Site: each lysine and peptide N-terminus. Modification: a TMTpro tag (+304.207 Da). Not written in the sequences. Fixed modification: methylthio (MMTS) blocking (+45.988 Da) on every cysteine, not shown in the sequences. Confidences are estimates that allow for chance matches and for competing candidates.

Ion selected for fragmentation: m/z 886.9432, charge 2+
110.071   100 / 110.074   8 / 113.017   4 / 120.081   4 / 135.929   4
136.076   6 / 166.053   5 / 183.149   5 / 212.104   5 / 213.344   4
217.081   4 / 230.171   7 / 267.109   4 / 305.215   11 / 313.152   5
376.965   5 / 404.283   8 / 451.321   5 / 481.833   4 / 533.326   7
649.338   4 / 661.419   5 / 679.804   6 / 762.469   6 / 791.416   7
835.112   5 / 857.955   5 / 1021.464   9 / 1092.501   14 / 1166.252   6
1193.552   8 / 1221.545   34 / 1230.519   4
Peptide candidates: {"VEEEDDAEHVLAL": 0.99}
Modified residues: only the fixed ones
Formula: C70[13C]7H122N16[15N]2O29
Calculated mass: 1771.8801 Da
Share of listed intensity explained: 65%
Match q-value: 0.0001
Organism: Homo sapiens
Order not shown by the fragments: V10-L13
Annotation:
* 110.07 = immonium H
* 1221.55 = b(8)
* 1092.50 = b(7)
* 305.22 = intact tag
* 1021.46 = b(6)
* 404.28 = b(1)
* 1193.55 = a(8)
* 533.33 = b(2)
* 791.42 = b(4)
* 679.80 = b(9)^2+
* 267.11 = int(EH)

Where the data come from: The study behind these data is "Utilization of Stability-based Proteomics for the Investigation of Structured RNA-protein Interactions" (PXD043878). The sample was sourced from Homo sapiens. The sample: strain: LNCaP; material: nuclear lysate. Protease for the digest: trypsin. Spectra from Orbitrap Exploris 480, fragmentation method HCD.